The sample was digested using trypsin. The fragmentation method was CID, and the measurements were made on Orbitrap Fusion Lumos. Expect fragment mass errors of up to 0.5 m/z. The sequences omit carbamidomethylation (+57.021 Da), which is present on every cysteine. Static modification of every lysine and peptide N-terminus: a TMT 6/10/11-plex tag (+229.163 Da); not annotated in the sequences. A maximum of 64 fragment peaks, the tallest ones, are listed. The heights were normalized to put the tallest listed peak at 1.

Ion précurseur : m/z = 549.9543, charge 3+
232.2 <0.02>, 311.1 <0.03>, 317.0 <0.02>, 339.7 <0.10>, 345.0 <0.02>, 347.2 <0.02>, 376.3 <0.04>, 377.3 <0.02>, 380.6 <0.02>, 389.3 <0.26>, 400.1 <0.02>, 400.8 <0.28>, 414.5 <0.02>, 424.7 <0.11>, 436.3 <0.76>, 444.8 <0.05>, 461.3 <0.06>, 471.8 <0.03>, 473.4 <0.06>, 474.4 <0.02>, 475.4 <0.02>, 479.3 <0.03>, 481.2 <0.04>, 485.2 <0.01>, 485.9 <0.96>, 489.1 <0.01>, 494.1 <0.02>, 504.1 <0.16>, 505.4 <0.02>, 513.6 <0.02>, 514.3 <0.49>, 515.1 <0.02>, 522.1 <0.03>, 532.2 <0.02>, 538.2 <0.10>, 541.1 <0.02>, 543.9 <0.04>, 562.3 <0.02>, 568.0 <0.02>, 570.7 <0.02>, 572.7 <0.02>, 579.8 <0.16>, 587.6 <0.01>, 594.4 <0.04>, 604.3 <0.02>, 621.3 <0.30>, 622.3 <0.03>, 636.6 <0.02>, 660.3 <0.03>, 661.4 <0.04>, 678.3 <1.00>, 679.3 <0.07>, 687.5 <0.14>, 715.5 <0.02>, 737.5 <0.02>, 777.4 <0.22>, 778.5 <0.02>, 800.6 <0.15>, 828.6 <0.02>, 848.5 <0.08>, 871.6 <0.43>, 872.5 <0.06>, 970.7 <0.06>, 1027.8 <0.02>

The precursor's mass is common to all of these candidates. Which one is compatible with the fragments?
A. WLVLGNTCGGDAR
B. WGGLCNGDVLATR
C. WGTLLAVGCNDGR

The answer is C, WGTLLAVGCNDGR. The matched b and y ions number 1 for A, 2 for B and 19 for C.

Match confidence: near certain, 99%
Interpreted peaks:
* 347.2 = y3+
* 461.3 = y4+
* 621.3 = y5+
* 678.3 = y6+
* 339.7 = y6++
* 777.4 = y7+
* 389.3 = y7++
* 848.5 = y8+
* 424.7 = y8++
* 481.2 = y9++
* 538.2 = y10++
* 473.4 = b2+
* 687.5 = b4+
* 800.6 = b5+
* 400.8 = b5++
* 871.6 = b6+
* 436.3 = b6++
* 970.7 = b7+
* 485.9 = b7++
* 514.3 = b8++
* 594.4 = b9++
* 737.5 = b12++
* 660.3 = y6-H2O+
* 579.8 = y11-NH3++ or y11-H2O++
* 474.4 = b2+ isotope
* 622.3 = y5+ isotope
* 679.3 = y6+ isotope
* 778.5 = y7+ isotope
* 872.5 = b6+ isotope